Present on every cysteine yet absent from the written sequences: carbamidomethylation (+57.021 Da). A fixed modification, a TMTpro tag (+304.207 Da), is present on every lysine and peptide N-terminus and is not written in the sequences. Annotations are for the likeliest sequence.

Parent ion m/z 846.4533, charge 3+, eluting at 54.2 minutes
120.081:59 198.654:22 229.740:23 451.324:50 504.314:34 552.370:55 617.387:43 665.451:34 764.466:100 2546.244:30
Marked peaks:
451.324: y1 +K
552.370: y2 +T
665.451: y3 +I
504.314: b2 +AQ
617.387: b3 +I
764.466: b4 +F
120.081: Imm-F
Proposed sequence: AQIFPMADDYTDSLITK
ID confidence: highly likely, 90%
Mods: only the fixed ones
Chemical formula: C102[13C]14H183N21[15N]4O35S
Calculated monoisotopic mass: 2536.3380 Da
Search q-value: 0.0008
Protein match: 5-aminolevulinate synthase, non-specific, mitochondrial (Alas1, Q8VC19)
Protein positions: 228-244

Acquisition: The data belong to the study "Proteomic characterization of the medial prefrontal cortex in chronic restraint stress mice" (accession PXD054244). Sampled organism(s): Mus musculus. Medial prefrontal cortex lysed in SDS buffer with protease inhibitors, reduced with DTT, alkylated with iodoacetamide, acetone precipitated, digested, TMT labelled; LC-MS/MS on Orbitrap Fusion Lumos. Conditions of this sample: material: medial prefrontal cortex. The protease used was trypsin. Instrument for these spectra: Orbitrap Fusion Lumos.